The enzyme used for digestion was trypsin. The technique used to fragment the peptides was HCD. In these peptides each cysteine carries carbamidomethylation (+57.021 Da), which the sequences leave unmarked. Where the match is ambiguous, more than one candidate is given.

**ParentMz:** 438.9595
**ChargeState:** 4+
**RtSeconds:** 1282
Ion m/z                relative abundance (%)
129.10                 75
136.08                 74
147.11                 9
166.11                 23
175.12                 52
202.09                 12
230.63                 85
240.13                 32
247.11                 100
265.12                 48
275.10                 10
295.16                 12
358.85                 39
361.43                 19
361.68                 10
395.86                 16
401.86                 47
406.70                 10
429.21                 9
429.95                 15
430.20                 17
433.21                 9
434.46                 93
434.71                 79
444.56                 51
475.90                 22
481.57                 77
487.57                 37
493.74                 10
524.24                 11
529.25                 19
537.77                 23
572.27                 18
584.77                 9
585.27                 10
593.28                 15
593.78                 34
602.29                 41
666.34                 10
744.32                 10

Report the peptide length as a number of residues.
13 residues in total.

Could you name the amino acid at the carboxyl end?
Arginine (R)

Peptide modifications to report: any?
No reportable modification.

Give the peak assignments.
ion	m/z
y(1)+	175.12
y(2)++	166.11
y(3)++	230.63
y(4)++	295.16
y(8)++	537.77
y(8)+++	358.85
y(9)++	602.29
y(9)+++	401.86
y(10)++	666.34
y(10)+++	444.56
y(11)+++	487.57
y(12)++++	406.70
y(4)-NH3+	572.27
y(6)-NH3++	429.21
y(7)-NH3++	493.74
y(8)-NH3++	529.25
y(9)-H2O++	593.28
y(9)-NH3++	593.78
b(2)-H2O+	275.10
a(2)+	265.12
precursor-H2O++++	434.46
precursor-NH3++++	434.71
imm. Y	136.08

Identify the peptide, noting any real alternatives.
{"EYEKEAEREEERR": "near certain, 99%"}